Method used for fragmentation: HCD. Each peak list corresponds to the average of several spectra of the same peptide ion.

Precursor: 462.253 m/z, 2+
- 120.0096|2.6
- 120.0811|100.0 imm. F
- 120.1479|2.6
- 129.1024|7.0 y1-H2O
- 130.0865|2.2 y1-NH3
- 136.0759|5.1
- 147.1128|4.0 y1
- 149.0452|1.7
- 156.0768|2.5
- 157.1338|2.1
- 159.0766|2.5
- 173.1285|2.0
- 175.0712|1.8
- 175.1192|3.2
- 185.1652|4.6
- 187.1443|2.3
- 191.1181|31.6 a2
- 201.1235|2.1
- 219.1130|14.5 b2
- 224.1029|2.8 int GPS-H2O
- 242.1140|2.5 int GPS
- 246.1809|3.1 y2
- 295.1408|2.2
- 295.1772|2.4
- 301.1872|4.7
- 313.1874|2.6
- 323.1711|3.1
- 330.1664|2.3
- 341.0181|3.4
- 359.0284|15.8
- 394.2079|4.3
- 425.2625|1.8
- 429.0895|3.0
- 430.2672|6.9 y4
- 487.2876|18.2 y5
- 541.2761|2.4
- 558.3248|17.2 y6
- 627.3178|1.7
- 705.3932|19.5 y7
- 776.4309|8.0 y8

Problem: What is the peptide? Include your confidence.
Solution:
1) FAFAGPSVK - 99%

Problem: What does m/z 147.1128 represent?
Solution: The signal at m/z 147.1128 corresponds to y1, namely the last residue (K), charge 1+.